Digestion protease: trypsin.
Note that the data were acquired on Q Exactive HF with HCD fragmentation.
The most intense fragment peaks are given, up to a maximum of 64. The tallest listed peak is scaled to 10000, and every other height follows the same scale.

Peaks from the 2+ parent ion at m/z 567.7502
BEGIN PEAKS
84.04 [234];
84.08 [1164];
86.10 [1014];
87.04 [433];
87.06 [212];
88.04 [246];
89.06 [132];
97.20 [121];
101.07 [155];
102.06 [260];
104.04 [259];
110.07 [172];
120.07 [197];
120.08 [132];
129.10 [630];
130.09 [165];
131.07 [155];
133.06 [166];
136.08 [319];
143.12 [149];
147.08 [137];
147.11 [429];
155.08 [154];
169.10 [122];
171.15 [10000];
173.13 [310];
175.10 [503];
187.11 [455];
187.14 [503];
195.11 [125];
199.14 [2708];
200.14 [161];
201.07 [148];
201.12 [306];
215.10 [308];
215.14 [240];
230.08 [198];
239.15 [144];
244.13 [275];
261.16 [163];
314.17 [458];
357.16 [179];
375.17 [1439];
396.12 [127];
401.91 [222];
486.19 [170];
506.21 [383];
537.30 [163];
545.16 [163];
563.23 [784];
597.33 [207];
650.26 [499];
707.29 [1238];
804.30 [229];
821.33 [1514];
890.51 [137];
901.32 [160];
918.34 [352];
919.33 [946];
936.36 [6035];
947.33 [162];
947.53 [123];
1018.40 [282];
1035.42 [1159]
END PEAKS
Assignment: VVDNGSGMC(nem)K
Posterior probability: 99%
Also possible: none found
Elemental formula: C45H75N13O17S2 | Theoretical neutral mass: 1133.4845 Da | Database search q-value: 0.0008 | Specificity: one end was not made by the enzyme
Fragment annotation:
BEGIN PEAKS
84.04 [234] none;
84.08 [1164] K-NH3 immonium;
86.10 [1014] none;
87.04 [433] none;
87.06 [212] N immonium;
88.04 [246] D immonium;
89.06 [132] none;
97.20 [121] none;
101.07 [155] none;
102.06 [260] none;
104.04 [259] none;
110.07 [172] none;
120.07 [197] none;
120.08 [132] none;
129.10 [630] y_1-H2O;
130.09 [165] y_1-NH3;
131.07 [155] none;
133.06 [166] none;
136.08 [319] none;
143.12 [149] none;
147.08 [137] none;
147.11 [429] y_1;
155.08 [154] none;
169.10 [122] none;
171.15 [10000] a_2;
173.13 [310] none;
175.10 [503] none;
187.11 [455] internal VD-CO;
187.14 [503] none;
195.11 [125] none;
199.14 [2708] b_2;
200.14 [161] none;
201.07 [148] none;
201.12 [306] none;
215.10 [308] internal VD;
215.14 [240] none;
230.08 [198] internal DN;
239.15 [144] none;
244.13 [275] none;
261.16 [163] none;
314.17 [458] b_3;
357.16 [179] y_2-H2O;
375.17 [1439] y_2;
396.12 [127] none;
401.91 [222] none;
486.19 [170] none;
506.21 [383] y_3;
537.30 [163] none;
545.16 [163] none;
563.23 [784] y_4;
597.33 [207] none;
650.26 [499] y_5;
707.29 [1238] y_6;
804.30 [229] y_7-NH3;
821.33 [1514] y_7;
890.51 [137] none;
901.32 [160] none;
918.34 [352] y_8-H2O;
919.33 [946] y_8-NH3;
936.36 [6035] y_8;
947.33 [162] none;
947.53 [123] none;
1018.40 [282] y_9-NH3;
1035.42 [1159] y_9
END PEAKS